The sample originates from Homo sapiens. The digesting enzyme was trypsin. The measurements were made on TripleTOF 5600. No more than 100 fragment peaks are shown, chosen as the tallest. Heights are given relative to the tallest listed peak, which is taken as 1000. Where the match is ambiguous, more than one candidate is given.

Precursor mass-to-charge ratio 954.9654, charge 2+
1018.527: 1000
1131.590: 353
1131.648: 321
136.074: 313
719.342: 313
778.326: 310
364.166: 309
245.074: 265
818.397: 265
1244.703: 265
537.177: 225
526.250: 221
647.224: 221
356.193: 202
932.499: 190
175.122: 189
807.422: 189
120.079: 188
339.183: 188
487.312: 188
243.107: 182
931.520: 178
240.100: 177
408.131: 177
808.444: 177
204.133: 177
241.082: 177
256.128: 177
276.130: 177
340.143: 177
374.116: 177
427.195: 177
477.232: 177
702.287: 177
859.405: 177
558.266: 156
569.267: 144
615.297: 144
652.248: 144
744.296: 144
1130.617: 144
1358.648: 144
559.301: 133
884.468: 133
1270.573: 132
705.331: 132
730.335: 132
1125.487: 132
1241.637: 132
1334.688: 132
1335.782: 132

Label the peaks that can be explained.
ion	m/z
y9	1018.527
imm(Y)	136.074
y6	719.342
b6	778.326
y3	364.166
y11	1244.703
b4	537.177
b5-H2O	647.224
int(NQI)	356.193
y14-NH3^2	807.422
y8	931.520
y2	204.133
int(DEE)	374.116

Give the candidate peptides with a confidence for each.
YDEEQIISLVNQIC(+57.02)GK, probability 0.99

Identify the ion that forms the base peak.
The signal at m/z 1018.527 is annotated y9: the last 9 residues (SLVNQICGK), charge 1+.

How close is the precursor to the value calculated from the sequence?
m/z (calc) = 954.9722; error = -7.1 ppm.

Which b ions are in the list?
b4 and b6.